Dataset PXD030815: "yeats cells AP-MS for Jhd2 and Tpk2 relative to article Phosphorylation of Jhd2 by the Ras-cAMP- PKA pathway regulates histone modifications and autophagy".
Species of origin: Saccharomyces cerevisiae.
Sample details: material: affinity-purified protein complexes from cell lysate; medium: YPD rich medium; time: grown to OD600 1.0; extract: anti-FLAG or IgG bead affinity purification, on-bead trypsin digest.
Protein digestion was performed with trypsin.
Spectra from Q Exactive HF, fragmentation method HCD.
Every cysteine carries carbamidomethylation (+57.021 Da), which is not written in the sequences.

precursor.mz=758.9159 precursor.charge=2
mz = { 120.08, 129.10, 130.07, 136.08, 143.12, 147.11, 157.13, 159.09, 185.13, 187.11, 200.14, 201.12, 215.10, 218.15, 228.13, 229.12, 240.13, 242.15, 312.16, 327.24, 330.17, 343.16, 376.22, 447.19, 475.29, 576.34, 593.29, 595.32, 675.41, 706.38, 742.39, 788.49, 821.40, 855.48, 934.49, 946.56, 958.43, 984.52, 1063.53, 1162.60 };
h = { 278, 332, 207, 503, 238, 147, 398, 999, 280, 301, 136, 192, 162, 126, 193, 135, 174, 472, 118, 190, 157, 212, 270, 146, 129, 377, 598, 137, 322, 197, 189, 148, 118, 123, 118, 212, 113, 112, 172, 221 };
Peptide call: AIGIVELDLPSFDK
Reliability: secure, 99%
PTMs: none; Elemental formula: C70H113N15O22; Calculated monoisotopic mass: 1515.8185 Da; Backbone bonds with an ion: 9 of 13; Protein's organism: Saccharomyces cerevisiae; Measured neutral mass: 1515.817 Da; Cleavage: one end was not made by the enzyme; Residues the ladder does not order: A1-I2, P10-D13
Peak annotations:
y1 +K 147.11
y5 593.29
y6 +L 706.38
y7 +D 821.40
y8 +L 934.49
y9 +E 1063.53
y10 +V 1162.60
b2 +AI 185.13
b3 +G 242.15
y1-H2O 129.10
a2 157.13
PSFD internal 447.19
F immonium 120.08